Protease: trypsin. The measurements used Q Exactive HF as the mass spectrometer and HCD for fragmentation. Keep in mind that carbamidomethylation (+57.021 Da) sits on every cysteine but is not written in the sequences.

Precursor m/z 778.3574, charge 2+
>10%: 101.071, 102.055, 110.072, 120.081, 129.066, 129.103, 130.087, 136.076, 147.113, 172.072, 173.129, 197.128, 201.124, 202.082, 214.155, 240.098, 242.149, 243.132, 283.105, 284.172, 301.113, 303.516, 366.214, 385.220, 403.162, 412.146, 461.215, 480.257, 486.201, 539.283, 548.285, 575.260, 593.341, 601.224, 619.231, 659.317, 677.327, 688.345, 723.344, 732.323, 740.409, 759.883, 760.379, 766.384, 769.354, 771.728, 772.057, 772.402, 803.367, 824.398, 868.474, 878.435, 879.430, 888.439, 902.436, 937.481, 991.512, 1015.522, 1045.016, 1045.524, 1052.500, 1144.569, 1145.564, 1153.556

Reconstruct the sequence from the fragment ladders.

For the precursor at m/z 778.3574 in charge state 2+, the neutral mass is 1554.700 Da.

y ions, from the C-terminus, starting at water plus a proton (19.018):
y1 147.113: +128.095 = K
y2 284.172: +137.059 = H
y3 385.220: +101.048 = T
y4 548.285: +163.065 = Y
y5 677.327: +129.042 = E
y6 824.398: +147.071 = F
y7 937.481: +113.083 = L/I
y8 1052.500: +115.019 = D
y9 1153.556: +101.056 = T
Interval from the last y ion to the full peptide (MH+): 402.15 = a gap, left open

Reading from the N-terminal end, the b series starts at a proton (1.007):
b? 240.098: +239.091 = a gap, left open
b? 403.162: +163.064 = Y
b? 619.231: +216.069 = possibly D + T, or E + S
b? 732.323: +113.092 = L/I

That gives [239.091 Da]YTDLFEYTHK; these steps do not settle the rest. Each L may be isoleucine.

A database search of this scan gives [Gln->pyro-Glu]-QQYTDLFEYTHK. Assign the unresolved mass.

[Gln->pyro-Glu]-QQ accounts for the 239.091 gap (calc. 239.091).
Total: 1554.699 Da calculated, 1554.700 Da from the precursor.

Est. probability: 99%
Marked peaks: 101.07 (imm(Q)), 102.06 (imm(E)), 110.07 (imm(H)), 120.08 (imm(F)), 129.10 (y1-H2O+), 130.09 (y1-NH3+), 136.08 (imm(Y)), 147.11 (y1+), 240.10 (b2+), 284.17 (y2+), 385.22 (y3+), 403.16 (b3+), 486.20 (b4-H2O+), 548.29 (y4+), 601.22 (b5-H2O+), 619.23 (b5+), 659.32 (y5-H2O+), 677.33 (y5+), 732.32 (b6+), 769.35 (parent-H2O++), 824.40 (y6+), 937.48 (y7+), 1052.50 (y8+), 1153.56 (y9+)